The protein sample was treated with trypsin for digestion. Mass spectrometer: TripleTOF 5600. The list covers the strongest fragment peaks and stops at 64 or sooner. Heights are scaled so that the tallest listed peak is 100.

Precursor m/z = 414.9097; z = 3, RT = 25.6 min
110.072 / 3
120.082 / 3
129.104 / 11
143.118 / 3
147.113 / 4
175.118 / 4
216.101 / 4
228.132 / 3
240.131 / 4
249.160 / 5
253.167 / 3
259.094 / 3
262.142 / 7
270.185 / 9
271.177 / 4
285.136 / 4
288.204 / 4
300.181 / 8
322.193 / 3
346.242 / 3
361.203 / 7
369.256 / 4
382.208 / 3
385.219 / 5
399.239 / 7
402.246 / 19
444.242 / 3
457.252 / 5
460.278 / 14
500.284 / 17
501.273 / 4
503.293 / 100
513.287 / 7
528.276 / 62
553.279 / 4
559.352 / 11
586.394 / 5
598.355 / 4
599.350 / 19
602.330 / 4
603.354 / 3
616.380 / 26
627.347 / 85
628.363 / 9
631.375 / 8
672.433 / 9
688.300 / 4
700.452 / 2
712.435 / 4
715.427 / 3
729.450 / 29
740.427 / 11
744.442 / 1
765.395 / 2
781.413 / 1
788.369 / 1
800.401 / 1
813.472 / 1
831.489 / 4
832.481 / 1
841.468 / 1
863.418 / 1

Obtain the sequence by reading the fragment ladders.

The precursor at m/z 414.9097, charge 3+, has a neutral mass of 1241.707 Da.

Reading the y ions from the C-terminus, with water plus a proton (19.018) as the start:
y1 175.118: +156.100 = R
y2 288.204: +113.086 = L/I
y3 402.246: +114.042 = N
y4 503.293: +101.047 = T
y5 616.380: +113.087 = L/I
The gap from the last y ion to the whole peptide (MH+) is 626.33, which corresponds to a gap of unknown composition

b series, reading in from the N-terminus, initial value a proton (1.007):
b? 399.239: +398.232 = a gap of unknown composition
b? 528.276: +129.037 = E
b? 627.347: +99.071 = V
b? 740.427: +113.080 = L/I
b? 841.468: +101.041 = T
MH+ minus water minus the last b ion: 383.24 = a gap of unknown composition

Together the steps give (398.232 Da)EVLTNLR, with each open stretch written as its mass. L is written for L/I.

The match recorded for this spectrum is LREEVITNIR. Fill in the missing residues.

LRE weighs 398.228, for the gap of 398.232.
The whole peptide comes to 1241.709 Da, against 1241.707 measured.

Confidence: confident, 99%
Peaks accounted for:
y1	175.118
int(NI)	228.132
b2-NH3	253.167
int(EE)	259.094
y2-NH3	271.177
y2	288.204
y5-NH3++	300.181
b3-NH3	382.208
y3-NH3	385.219
b3	399.239
y3	402.246
a4	500.284
y4	503.293
b4	528.276
y5-H2O	598.355
y5-NH3	599.350
y5	616.380
b5	627.347
a6	712.435
b6	740.427
b7	841.468